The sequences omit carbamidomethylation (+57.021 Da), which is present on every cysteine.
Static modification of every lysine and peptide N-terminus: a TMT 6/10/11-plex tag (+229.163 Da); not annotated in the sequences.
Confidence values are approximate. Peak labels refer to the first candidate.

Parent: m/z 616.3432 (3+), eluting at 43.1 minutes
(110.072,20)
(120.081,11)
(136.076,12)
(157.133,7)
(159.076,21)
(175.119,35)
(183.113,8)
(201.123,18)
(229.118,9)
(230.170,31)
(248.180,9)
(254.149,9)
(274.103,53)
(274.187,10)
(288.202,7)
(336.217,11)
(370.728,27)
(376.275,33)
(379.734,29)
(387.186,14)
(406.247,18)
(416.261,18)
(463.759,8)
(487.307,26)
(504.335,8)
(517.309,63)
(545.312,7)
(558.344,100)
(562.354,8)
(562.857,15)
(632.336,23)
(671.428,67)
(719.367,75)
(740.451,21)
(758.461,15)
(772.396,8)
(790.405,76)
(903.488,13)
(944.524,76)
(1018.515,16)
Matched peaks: {"175.119": "y(1) +R", "288.202": "y(2) +L", "416.261": "y(4) +GA", "517.309": "y(5) +T", "632.336": "y(6) +D", "719.367": "y(7) +S", "790.405": "y(8) +A", "903.488": "y(9) +L", "1018.515": "y(10) +D", "487.307": "b(3) +GSL", "558.344": "b(4) +A", "671.428": "b(5) +L", "758.461": "b(6) +S", "944.524": "b(8) +AD", "772.396": "y(8)-H2O", "740.451": "b(6)-H2O", "159.076": "int SA", "183.113": "int SL-H2O", "201.123": "int SL", "229.118": "int DL", "274.103": "int SAD", "387.186": "int LSAD", "230.170": "intact tag"}
Best match: GSLALSADLASDTGALR
Assignment confidence: 0.99
Modified residues: only the fixed ones
Chemical formula: C75[13C]4H136N21[15N]O28
Calculated mass: 1845.9999 Da
Precursor error: +4.3 ppm
Intensity explained: 77%
Backbone bonds with an ion: 13 of 16
Observed mass: 1846.008 Da
Stretches of unproven order: G1-L3, G14-A15

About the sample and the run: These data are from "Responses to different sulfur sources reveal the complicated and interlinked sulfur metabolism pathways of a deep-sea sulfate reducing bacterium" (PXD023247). Organism: Oceanidesulfovibrio marinus. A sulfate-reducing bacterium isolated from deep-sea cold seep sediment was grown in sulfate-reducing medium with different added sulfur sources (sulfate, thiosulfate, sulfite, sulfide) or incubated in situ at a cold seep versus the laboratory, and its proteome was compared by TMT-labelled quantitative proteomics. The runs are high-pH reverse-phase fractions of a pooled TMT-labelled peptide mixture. Sample details: run type: fraction series; strain: CS1; material: cells. Digestion enzyme: trypsin. Instrument: Q Exactive Plus (fragmentation by HCD).